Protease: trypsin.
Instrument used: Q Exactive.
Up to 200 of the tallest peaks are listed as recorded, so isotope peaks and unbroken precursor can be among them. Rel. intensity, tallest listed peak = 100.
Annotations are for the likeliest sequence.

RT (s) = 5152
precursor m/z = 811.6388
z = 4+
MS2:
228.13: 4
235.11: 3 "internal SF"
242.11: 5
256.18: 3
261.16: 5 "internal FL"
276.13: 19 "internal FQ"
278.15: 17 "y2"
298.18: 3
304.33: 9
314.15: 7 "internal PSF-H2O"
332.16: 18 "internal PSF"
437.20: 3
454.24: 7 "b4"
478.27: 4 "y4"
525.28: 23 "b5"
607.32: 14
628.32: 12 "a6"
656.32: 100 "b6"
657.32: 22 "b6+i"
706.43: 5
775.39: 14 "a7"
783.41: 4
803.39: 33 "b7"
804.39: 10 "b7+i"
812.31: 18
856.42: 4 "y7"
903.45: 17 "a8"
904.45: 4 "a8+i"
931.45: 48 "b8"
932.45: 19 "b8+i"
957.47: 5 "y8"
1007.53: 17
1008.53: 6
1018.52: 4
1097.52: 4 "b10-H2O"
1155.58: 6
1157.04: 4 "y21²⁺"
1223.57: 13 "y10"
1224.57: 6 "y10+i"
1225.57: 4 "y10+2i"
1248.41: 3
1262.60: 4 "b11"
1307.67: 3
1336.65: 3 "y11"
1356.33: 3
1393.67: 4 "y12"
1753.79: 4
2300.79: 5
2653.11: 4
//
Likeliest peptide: RAPEAMFQPSFLGMESAGIHETTYNSIMK (very likely)
Theoretical neutral mass: 3242.5199 Da
Bonds covered: 13 of 28
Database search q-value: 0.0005
Specificity: one end was not made by the enzyme
Order not shown by the fragments: R1-E4, P9-F11, L12-A17, H20-E21, T23-N25, S26-I27, M28-K29